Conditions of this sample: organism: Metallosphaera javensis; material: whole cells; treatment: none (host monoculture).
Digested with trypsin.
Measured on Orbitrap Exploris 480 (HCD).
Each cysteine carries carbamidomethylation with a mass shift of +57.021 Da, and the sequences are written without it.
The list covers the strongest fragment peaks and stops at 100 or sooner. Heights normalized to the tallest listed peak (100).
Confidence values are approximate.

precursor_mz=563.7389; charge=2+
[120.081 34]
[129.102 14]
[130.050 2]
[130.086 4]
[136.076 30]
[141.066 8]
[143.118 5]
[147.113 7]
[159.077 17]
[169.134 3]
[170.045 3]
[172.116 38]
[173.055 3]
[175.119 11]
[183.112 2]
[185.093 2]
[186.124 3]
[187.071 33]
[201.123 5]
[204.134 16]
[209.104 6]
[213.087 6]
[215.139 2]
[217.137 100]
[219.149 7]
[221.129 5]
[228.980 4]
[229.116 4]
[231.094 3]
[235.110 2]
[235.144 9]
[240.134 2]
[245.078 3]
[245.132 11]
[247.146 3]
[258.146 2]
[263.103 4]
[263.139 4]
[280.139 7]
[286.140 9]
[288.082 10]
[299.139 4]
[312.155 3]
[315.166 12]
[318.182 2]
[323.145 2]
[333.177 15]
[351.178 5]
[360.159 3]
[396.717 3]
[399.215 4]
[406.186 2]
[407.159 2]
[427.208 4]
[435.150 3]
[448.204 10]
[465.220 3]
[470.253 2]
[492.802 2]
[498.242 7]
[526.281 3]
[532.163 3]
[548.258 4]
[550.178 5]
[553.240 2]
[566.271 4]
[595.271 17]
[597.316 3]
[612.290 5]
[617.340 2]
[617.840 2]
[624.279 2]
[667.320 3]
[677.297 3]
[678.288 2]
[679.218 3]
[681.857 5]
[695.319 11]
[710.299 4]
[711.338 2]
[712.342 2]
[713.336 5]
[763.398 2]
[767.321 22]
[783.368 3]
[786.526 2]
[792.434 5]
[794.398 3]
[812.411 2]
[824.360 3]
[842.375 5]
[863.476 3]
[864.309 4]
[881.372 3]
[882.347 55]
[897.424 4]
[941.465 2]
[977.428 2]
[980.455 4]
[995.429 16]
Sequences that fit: {"MLN[Deamidated]GDFDEGK": "near certain"}
PTMs: deamidation on N3 | Formula: C47H71N11O19S | Mass error: -1.4 ppm | Intensity explained: 57% | Stretches of unproven order: none
Peak assignments: 120.08: immonium F; 129.10: y1-18; 130.09: y1-17; 147.11: y1; 159.08: int(EG-28); 173.06: int(N[Deamidated]G); 186.12: y2-18; 187.07: int(EG); 201.12: int(LN[Deamidated]-28); 204.13: y2; 217.14: a2; 229.12: int(LN[Deamidated]); 235.11: int(DF-28); 245.08: int(DE); 245.13: b2; 263.10: int(DF); 286.14: int(LN[Deamidated]G); 288.08: int(N[Deamidated]GD); 315.17: y3-18; 333.18: y3; 360.16: b3; 435.15: int(N[Deamidated]GDF); 448.20: y4; 595.27: y5; 710.30: y6; 767.32: y7; 882.35: y8; 977.43: y9-18; 995.43: y9